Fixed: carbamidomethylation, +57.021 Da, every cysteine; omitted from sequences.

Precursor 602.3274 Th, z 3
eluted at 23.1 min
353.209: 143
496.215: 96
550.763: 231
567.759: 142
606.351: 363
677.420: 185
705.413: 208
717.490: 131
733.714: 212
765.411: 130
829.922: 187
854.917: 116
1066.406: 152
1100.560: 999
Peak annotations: 1100.560 -> y9, 606.351 -> b5, 705.413 -> b6 +V, 353.209 -> b6²⁺, 765.411 -> b13²⁺, 829.922 -> b14²⁺ +E, 677.420 -> a6
First choice: LRHAQVPEEARELEK
Confidence in the match: very likely
Mods: none
Calculated mass: 1803.9591 Da
Intensity explained: 67%
Cleavages seen: 4 of 14
Taxon: Arabidopsis thaliana
Precursor neutral mass: 1803.960 Da

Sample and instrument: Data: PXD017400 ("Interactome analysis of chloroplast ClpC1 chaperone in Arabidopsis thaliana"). Species of origin: Arabidopsis thaliana. Experimental condition: material: rosette leaf, StrepTactin affinity eluate. For digestion, trypsin was used. Instrument: Q Exactive.